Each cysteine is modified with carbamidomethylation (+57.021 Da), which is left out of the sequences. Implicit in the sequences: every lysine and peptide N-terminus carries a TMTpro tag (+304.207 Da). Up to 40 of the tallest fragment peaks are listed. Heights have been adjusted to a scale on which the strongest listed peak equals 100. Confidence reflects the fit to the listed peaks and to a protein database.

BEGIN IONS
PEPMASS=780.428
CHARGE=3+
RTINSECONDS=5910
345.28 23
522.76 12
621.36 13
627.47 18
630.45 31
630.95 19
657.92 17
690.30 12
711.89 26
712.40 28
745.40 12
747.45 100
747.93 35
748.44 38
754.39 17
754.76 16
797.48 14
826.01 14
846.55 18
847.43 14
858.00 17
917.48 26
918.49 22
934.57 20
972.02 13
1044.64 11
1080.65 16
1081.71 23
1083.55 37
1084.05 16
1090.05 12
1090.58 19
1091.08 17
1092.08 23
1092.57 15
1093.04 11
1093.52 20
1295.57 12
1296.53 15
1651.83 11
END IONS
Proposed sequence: RIDELISQYAVGWTLDR (99%)
Monoisotopic mass: 2338.2606 Da; Bonds covered: 8 of 16; Observed mass: 2338.262 Da
Matched peaks: 345.28 b3^2+, 522.76 b6^2+, 621.36 b8-H2O^2+, 630.45 b8^2+, 690.30 y5, 712.40 b9^2+, 747.45 y6, 846.55 y7, 917.48 y8, 1044.64 b6, 1080.65 y9, 1083.55 b16^2+, 1295.57 y11

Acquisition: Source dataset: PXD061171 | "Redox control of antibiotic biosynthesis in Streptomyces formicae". Sample: Streptomyces formicae. Conditions of this sample: material: whole-cell biomass; medium: SFM agar; time: 5 days growth. Enzymatic digestion was performed using trypsin. Data were collected with CID fragmentation on Orbitrap Eclipse. Low-resolution MS/MS; allow 0.5 m/z on fragment masses.